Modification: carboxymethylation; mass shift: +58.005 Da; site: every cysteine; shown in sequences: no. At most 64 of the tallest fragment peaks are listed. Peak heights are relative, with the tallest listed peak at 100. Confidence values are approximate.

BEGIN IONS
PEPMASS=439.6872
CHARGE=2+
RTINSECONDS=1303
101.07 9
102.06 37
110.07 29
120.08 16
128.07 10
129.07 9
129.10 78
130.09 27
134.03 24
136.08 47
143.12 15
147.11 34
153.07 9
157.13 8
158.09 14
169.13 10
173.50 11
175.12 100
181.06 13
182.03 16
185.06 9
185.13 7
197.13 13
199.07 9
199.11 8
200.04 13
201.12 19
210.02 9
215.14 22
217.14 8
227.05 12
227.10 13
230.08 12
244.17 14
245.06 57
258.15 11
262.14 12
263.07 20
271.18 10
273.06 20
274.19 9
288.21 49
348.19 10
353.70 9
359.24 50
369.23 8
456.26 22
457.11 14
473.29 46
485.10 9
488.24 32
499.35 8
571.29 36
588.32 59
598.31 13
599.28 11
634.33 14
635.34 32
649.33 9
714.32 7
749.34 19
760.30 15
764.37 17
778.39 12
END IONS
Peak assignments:
175.12	y1
288.21	y2
359.24	y3
473.29	y4
588.32	y5
749.34	y6
158.09	y1-NH3
271.18	y2-NH3
456.26	y4-NH3
571.29	y5-NH3
273.06	b2-H2O
102.06	a1
263.07	a2
Interpretation: ECDNALR
Certainty: 0.99
Formula: C33H55N11O15S
Theoretical neutral mass: 877.3600 Da
Share of listed intensity explained: 36%
Order not shown by the fragments: none

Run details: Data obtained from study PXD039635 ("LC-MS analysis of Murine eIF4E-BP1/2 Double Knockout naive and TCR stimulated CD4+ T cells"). The specimen is from Mus musculus. The sample: material: CD4+ T cells. Enzymatic digestion was performed using trypsin. The instrument in this experiment was Orbitrap Fusion.